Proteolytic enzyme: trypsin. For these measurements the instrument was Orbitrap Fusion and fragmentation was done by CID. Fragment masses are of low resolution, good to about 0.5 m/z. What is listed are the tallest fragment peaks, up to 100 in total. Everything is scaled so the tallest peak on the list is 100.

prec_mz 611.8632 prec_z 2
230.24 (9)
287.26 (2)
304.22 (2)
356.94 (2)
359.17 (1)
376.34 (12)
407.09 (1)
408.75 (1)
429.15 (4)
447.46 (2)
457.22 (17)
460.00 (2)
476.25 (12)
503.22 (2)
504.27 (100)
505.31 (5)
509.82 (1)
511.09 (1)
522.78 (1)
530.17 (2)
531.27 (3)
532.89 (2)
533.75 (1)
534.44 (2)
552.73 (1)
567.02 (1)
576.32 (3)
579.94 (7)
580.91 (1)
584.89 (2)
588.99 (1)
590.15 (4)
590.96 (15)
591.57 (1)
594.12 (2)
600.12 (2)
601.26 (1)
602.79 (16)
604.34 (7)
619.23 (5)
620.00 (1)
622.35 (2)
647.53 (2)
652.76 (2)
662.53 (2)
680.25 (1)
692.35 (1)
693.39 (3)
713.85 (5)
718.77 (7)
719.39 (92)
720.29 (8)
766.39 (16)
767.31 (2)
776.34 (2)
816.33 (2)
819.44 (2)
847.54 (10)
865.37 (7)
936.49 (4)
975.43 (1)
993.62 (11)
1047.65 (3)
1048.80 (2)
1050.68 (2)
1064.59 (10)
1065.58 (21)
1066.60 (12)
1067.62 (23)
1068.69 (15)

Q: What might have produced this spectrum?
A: [TMT6plex]-GK[Acetyl]FDGAK[TMT6plex]
Match confidence: very high

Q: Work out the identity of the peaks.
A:
* 287.26 = b1
* 376.34 = y1
* 457.22 = b2
* 504.27 = y3
* 505.31 = y3 iso1
* 576.32 = a3
* 602.79 = precursor-H2O 2+
* 604.34 = b3
* 619.23 = y4
* 719.39 = b4
* 720.29 = b4 iso1
* 766.39 = y5
* 767.31 = y5 iso1
* 776.34 = b5
* 847.54 = b6
* 936.49 = y6

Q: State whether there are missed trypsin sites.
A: Zero missed sites.

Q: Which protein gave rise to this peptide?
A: High mobility group protein B3 (HMGB3, O15347), residues 164 to 170.

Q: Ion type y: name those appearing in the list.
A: y1, y3, y4, y5 and y6.